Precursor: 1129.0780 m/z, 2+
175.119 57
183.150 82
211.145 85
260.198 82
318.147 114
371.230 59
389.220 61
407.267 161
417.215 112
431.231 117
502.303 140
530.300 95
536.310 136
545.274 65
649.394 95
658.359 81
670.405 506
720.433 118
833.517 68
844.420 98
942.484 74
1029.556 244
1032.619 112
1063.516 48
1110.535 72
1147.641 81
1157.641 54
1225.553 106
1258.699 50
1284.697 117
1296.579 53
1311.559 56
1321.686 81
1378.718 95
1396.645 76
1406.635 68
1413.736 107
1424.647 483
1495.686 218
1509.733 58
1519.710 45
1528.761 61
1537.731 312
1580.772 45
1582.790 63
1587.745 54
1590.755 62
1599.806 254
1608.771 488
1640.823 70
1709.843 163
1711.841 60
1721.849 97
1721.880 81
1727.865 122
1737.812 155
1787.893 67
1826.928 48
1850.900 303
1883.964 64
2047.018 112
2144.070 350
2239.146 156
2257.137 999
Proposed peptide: LPYGVQADEHDAQLALEFIK 99%
Mods: none | Calculated monoisotopic mass: 2256.1426 Da | Precursor mass error: -0.5 ppm | Matched intensity: 64% | Cleavages seen: 18 of 19 | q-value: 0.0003 | Protein: NH(3)-dependent NAD(+) synthetase (nadE1, A0ABY3YY40) | Residues: 86-105 | Protein's organism: Streptomyces rimosus
Interpreted peaks:
1608.771  b(15)
1424.647  b(13)
2144.070  y(19)
1537.731  b(14)
1850.900  b(17)
1599.806  y(14)
1709.843  y(15)-18
407.267  y(3)
502.303  a(5)
536.310  y(4)
1727.865  y(15)
720.433  y(6)
1284.697  y(11)
431.231  b(4)
318.147  PYG internal
417.215  PYGV internal
1032.619  y(9)
2047.018  y(18)
1413.736  y(12)
1225.553  b(11)
844.420  b(8)
1721.849  b(16)
649.394  y(5)
530.300  b(5)
211.145  b(2)
183.150  a(2)
260.198  y(2)
658.359  b(6)
1147.641  y(10)
1396.645  a(13)
942.484  y(17)^2
1110.535  b(10)
833.517  y(7)
1406.635  b(13)-18
545.274  PYGVQ internal
1883.964  y(17)
1582.790  y(14)-17
1590.755  b(15)-18
1528.761  y(13)
1509.733  a(14)
1296.579  b(12)
1826.928  y(16)
1519.710  b(14)-18
1580.772  a(15)

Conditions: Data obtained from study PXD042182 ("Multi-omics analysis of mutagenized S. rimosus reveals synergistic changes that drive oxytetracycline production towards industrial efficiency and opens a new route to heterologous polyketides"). Sample species: Streptomyces rimosus subsp. rimosus. Protease used: trypsin. Instrument = Q Exactive HF. These are deconvoluted peaks, so an ion of higher charge, the precursor included, can appear at its 1+ m/z.